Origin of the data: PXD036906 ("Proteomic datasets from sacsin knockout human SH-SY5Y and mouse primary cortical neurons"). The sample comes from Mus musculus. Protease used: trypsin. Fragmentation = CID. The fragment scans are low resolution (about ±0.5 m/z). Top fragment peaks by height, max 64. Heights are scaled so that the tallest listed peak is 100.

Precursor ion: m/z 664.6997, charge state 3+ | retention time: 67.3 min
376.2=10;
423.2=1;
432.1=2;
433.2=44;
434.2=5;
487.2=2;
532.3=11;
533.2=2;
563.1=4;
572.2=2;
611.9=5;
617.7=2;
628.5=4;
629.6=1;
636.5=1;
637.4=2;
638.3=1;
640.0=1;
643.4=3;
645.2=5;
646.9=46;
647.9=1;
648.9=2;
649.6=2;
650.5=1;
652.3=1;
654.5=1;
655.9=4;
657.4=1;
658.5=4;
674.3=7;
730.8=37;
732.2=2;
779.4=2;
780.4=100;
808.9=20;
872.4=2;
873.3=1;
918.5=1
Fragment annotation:
y(1) 376.2
y(2) 433.2
y(3) 532.3
y(4) 645.2
b(10)^2 674.3
b(11)^2 730.8
b(12)^2 780.4
b(13)^2 808.9
y(2) isotope 434.2
y(3) isotope 533.2
Proposed peptide: [TMT6plex]-GNSDELQC[Carbamidomethyl]TLLVGK[TMT6plex]
Chance of being right: 90%
Next best: nothing close
Mods: a TMT 6/10/11-plex tag on the N-terminus, carbamidomethylation on C8 and a TMT 6/10/11-plex tag on K14 | Calculated mass: 1991.0763 Da | Matched intensity: 70% | Cleavages seen: 4 of 13 | Precursor neutral mass: 1991.077 Da